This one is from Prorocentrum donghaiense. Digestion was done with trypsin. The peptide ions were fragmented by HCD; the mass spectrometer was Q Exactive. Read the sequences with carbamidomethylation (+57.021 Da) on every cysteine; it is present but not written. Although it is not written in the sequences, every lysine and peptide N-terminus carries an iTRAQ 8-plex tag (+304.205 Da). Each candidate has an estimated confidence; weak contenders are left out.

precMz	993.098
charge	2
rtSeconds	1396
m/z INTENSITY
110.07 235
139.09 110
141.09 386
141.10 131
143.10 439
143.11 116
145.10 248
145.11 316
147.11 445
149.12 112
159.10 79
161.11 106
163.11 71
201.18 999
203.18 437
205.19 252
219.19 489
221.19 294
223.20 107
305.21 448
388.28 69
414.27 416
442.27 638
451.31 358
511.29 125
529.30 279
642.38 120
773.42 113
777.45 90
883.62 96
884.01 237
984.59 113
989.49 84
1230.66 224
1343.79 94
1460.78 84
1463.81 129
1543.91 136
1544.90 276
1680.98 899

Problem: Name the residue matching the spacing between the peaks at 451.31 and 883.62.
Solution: The residue matching the gap of 432.31 is lysine (K) with an iTRAQ 8-plex tag, residue mass 432.30.

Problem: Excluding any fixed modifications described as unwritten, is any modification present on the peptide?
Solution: No, none to report.

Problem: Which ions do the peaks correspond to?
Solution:
- 451.31: y1 +K
- 883.62: y2 +K
- 1343.79: y6
- 1543.91: y8 +SI
- 442.27: b1 +H
- 529.30: b2 +S
- 642.38: b3 +I
- 773.42: b4 +M
- 989.49: b6 +SE
- 511.29: b2-18
- 414.27: a1
- 110.07: imm. H
- 305.21: tag ion

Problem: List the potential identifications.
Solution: HSIMSELKK (secure, 99%)